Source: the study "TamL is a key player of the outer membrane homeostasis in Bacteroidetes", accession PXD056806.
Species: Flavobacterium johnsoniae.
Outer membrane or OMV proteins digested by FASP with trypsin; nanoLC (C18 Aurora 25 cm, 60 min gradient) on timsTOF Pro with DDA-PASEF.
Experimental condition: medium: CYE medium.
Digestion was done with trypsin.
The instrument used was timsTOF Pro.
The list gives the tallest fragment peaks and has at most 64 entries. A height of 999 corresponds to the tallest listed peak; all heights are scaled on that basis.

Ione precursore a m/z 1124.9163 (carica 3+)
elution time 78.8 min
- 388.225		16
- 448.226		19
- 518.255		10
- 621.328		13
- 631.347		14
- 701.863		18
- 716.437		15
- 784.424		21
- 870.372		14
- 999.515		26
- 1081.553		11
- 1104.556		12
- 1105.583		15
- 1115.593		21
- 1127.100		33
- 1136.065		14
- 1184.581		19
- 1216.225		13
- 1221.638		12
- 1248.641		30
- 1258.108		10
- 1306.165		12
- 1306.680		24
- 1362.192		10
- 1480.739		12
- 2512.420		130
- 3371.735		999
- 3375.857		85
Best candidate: TYLSLALDKPAN(deam)DISAMVIGGHGDTTMIPLTR, possible
Fragment annotation: {"y11++": 621.328, "b6-H2O": 631.347, "y15++": 784.424, "y10": 1104.556, "y22++": 1136.065, "y23++": 1184.581, "y24++": 1248.641, "y25++": 1306.165}